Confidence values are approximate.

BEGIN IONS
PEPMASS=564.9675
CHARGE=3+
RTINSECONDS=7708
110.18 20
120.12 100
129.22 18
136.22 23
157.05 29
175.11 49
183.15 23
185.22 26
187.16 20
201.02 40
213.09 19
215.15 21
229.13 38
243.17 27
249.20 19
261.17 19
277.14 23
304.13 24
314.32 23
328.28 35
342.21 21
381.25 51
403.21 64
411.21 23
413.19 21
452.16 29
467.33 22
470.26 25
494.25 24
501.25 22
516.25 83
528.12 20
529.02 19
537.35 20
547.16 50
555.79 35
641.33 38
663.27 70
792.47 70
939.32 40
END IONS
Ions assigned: y1 175.11, y2 304.13, y3 403.21, y4 516.25, y5 663.27, y6 792.47, y7 939.32, y7++ 470.26, b2 229.13, b3 328.28, b6 641.33, y1-H2O 157.05, a2 201.02, immonium F 120.12
Suggested sequence: LDVLEALM[+15.9949]EFIVER [99%]
Modifications: oxidation on M8 | Precursor error: +0.2 ppm | Intensity explained: 52% | Bond coverage: 10 of 13 | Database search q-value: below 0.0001 | Observed mass: 1691.881 Da | Residues the ladder does not order: L1-D2, L4-A6

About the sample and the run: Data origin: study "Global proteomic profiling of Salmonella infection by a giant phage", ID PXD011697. The sample material stems from Salmonella phage SPN3US. Sample conditions: material: cells; medium: M9CA medium with glucose. Digestion: trypsin. MS/MS acquired on Orbitrap Fusion Lumos. The fragment scans are low resolution (about ±0.5 m/z).